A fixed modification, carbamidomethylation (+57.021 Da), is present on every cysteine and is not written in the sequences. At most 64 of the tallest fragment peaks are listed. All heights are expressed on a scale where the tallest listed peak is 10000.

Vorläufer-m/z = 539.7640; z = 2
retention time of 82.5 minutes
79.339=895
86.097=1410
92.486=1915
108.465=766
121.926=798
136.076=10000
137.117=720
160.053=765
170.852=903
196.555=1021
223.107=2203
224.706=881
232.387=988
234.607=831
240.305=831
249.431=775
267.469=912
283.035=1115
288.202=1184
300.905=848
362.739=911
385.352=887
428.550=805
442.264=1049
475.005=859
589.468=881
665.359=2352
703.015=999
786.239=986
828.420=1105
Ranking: {"YSYTFELR": "probable"}
Modified residues: none | Elemental formula: C51H71N11O15 | Theoretical neutral mass: 1077.5131 Da | Share of listed intensity explained: 45% | Bonds covered: 3 of 7 | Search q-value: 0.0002 | Measured neutral mass: 1077.513 Da | Residues whose order the peaks leave open: Y1-S2, T4-E6, L7-R8
Labelled peaks:
- immonium L/I, 86.097
- immonium Y, 136.076
- a2, 223.107
- y2, 288.202
- y5, 665.359
- y6, 828.420

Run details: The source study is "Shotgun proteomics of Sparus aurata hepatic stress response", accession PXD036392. This sample is of Sparus aurata origin. The sample: material: liver; trial: hypoxia; time: 48 h. Proteins were digested with trypsin. Spectra were acquired on Q Exactive.